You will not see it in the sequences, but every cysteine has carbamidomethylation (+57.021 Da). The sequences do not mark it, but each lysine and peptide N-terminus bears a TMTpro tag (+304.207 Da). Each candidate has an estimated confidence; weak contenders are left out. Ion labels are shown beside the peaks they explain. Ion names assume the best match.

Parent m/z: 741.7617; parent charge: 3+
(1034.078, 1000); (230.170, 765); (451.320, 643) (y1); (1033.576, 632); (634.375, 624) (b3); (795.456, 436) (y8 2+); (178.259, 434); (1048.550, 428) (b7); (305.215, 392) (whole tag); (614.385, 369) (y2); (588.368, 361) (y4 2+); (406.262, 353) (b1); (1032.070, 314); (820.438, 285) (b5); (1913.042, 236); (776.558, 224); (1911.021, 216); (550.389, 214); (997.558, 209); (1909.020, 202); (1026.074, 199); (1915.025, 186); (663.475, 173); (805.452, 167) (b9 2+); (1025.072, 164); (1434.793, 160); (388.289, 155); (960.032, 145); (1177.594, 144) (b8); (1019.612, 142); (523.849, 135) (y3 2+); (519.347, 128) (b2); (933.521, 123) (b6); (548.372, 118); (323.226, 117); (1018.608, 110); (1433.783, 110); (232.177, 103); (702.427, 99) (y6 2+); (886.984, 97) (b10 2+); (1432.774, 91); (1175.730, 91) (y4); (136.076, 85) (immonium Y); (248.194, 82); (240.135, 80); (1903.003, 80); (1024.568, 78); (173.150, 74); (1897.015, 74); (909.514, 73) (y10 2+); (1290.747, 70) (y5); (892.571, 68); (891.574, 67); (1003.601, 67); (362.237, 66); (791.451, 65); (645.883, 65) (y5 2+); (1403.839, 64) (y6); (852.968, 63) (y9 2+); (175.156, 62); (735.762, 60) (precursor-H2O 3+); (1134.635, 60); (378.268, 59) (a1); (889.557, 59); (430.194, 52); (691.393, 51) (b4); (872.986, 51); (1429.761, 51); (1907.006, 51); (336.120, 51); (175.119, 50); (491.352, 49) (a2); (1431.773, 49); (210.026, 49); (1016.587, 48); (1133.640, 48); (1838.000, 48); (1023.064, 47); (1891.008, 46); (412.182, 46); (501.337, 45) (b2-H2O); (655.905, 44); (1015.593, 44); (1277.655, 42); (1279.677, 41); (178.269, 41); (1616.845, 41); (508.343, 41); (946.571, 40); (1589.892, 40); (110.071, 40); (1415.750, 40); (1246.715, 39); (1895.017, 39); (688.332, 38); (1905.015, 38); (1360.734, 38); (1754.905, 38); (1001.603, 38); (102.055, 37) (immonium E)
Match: TLDGELDEKYK [99%]
PTMs: only the fixed ones | Elemental formula: C81[13C]21H166N16[15N]6O31 | Monoisotopic mass: 2222.2616 Da | Mass error: +0.8 ppm | Stretches of unproven order: none

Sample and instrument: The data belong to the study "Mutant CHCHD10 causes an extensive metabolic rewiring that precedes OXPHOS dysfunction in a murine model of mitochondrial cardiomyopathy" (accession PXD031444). The sample under study is from Mus musculus. Sample conditions: material: heart. The sample was digested using trypsin. The spectra come from Orbitrap Fusion Lumos, and fragmentation was by HCD.